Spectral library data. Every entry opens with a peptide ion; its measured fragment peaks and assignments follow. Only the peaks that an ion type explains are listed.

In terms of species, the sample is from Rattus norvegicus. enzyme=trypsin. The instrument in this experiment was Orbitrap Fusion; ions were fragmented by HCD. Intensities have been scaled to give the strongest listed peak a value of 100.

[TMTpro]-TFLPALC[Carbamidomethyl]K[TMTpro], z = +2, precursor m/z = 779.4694
120.08 10 F immonium
169.10 5 PA internal
282.18 5 LPA internal
305.21 27 tag ion
378.27 7 a1
406.26 45 b1
442.21 7 PALC[Carbamidomethyl] internal
451.32 37 y1
525.34 16 a2
535.32 11 b2-H2O
553.33 66 b2
611.35 33 y2
638.42 22 a3
666.41 68 b3
724.43 20 y3
795.47 5 y4
834.50 19 b5
892.52 100 y5
947.59 9 b6
1005.61 9 y6
Probability correct: 0.99

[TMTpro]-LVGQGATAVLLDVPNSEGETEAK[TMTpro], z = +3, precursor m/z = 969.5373
212.10 100 PN internal
299.13 23 PNS internal
305.21 28 tag ion
342.20 39 LLD internal
418.30 63 b1
428.18 17 PNSE internal
451.32 97 y1
517.37 90 b2
522.36 99 y2
574.39 27 b3
651.40 46 y3
683.34 19 y10++
683.84 23 y10++ M+1
702.45 80 b4
752.45 50 y4
759.47 44 b5
830.50 55 b6
913.54 25 b7-H2O
931.55 39 b7
938.51 48 y6
984.58 21 b8-H2O
1002.59 64 b8
1101.66 62 b9
1154.58 21 y8
1365.68 69 y10
Probability correct: 0.99

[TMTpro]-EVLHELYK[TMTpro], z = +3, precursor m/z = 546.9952
136.08 5 Y immonium
239.11 5 HE-CO internal
249.10 5 HE-H2O internal
251.15 4 LH internal
267.11 10 HE internal
305.21 8 tag ion
362.18 5 LHE-H2O internal
380.19 5 LHE internal
392.24 47 b4++
406.26 3 a1
434.26 30 b1
451.32 36 y1
456.76 37 b5++
497.29 3 y5++
505.33 7 a2
513.30 6 b6++
533.33 60 b2
614.38 39 y2
618.41 9 a3
646.41 100 b3
727.47 22 y3
755.47 2 a4
783.47 4 b4
838.50 2 y4-H2O
856.51 12 y4
912.51 3 b5
993.57 3 y5
Probability correct: 0.99

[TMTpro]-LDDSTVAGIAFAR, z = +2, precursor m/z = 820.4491
120.08 13 F immonium
158.09 15 y1-NH3
175.12 49 y1
305.21 59 tag ion
376.20 15 y3-NH3
390.30 15 a1
418.30 27 b1
464.26 12 y4
533.32 21 b2
634.37 13 y6
648.35 24 b3
705.40 12 y7
735.38 10 b4
804.47 10 y8
818.42 11 b5-H2O
836.43 19 b5
935.50 11 b6
992.55 100 y10
1063.56 24 b8
1107.58 59 y11
1222.60 27 y12
Probability correct: 0.99

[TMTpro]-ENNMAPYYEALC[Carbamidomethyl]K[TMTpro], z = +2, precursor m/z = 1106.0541
305.21 80 tag ion
406.26 21 a1
434.26 48 b1
451.32 100 y1
548.30 15 b2
611.35 59 y2
634.35 17 a3
662.34 71 b3
724.43 22 y3
765.39 41 a4
793.38 78 b4
795.47 22 y4
836.42 16 a5
864.42 83 b5
1347.69 23 y8
1348.69 38 y8 M+1
Probability correct: 0.99